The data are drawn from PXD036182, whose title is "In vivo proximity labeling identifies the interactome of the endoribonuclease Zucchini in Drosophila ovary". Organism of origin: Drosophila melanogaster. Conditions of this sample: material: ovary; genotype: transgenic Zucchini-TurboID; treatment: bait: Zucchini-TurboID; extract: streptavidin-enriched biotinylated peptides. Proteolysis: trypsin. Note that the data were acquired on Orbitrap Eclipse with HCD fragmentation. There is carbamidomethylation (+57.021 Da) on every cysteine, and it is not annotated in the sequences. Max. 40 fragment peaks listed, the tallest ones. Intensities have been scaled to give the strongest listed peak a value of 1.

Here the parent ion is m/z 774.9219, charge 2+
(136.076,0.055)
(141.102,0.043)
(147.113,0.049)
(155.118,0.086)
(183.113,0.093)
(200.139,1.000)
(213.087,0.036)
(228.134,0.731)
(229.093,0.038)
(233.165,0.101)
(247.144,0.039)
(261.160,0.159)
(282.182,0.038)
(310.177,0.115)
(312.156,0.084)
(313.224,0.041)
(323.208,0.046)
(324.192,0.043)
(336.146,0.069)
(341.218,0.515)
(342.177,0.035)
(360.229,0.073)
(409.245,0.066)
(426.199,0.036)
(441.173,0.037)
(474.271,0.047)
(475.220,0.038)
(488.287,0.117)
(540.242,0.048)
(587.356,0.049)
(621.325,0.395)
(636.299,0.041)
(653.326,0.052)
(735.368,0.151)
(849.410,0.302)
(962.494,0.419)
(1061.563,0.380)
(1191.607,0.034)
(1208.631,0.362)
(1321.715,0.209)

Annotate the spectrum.
136.08 [Imm-Y], 147.11 [y1], 200.14 [a2], 213.09 [int(PD)], 228.13 [b2], 229.09 [int(NN)], 233.17 [int(LF-CO)], 247.14 [int(FV)], 261.16 [int(LF)], 310.18 [y2], 312.16 [int(PDV)], 313.22 [a3], 323.21 [b3-H2O], 324.19 [b3-NH3], 341.22 [b3], 342.18 [int(INN)], 360.23 [int(LFV)], 409.25 [y3], 426.20 [int(NPDV)], 441.17 [int(NNPD)], 474.27 [int(FVIN)], 475.22 [int(PDVY)], 488.29 [b4], 587.36 [b5], 621.33 [y5], 735.37 [y6], 849.41 [y7], 962.49 [y8], 1061.56 [y9], 1191.61 [y10-NH3], 1208.63 [y10], 1321.72 [y11]

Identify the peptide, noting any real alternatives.
NILFVINNPDVYK (firm)

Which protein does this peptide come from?
Nascent polypeptide-associated complex subunit alpha (Nacalpha, Q94518), residues 101 to 113.

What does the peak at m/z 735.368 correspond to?
m/z 735.368 = y6; the last 6 residues (NPDVYK), charge 1+.

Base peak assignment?
For m/z 200.139, the assignment is a2: the first 2 residues (NI), charge 1+, minus CO.